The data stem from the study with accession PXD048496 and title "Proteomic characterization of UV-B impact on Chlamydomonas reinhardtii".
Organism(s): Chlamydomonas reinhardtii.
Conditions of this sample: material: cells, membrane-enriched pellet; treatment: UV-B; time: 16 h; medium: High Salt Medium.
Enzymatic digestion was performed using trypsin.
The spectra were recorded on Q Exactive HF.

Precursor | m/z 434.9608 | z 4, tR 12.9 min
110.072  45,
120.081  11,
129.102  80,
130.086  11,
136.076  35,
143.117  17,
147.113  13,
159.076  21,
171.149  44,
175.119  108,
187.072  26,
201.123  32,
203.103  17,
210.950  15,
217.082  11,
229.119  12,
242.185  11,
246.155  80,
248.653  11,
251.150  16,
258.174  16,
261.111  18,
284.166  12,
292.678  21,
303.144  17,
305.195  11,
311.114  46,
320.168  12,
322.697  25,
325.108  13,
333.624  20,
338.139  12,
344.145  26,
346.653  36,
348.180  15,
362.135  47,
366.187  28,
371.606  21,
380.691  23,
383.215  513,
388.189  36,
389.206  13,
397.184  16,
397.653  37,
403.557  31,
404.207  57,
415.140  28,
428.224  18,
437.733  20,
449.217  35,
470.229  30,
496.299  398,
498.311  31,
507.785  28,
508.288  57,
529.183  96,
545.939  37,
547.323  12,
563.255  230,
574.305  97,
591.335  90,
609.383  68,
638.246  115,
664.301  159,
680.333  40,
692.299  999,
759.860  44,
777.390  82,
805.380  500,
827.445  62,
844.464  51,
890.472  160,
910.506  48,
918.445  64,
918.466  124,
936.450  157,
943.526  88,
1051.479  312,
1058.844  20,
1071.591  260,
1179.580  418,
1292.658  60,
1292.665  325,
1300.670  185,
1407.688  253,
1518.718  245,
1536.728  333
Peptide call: C[Pyro-carbamidomethyl]RDNHGAVAEEALRR
How sure: toss-up
Close rivals: n/a
Ion assignments:
  1071.591 y10
  175.119 y1
  529.183 b4
  943.526 y8
  827.445 y7-NH3
  844.464 y7
  362.135 b6++
  110.072 immonium H
  397.653 b7++
  498.311 y4-NH3
  403.557 y11+++
  507.785 y9++
  415.140 b3
  322.697 y5++
  333.624 b5++
  258.174 y4++
  325.108 b5-NH3++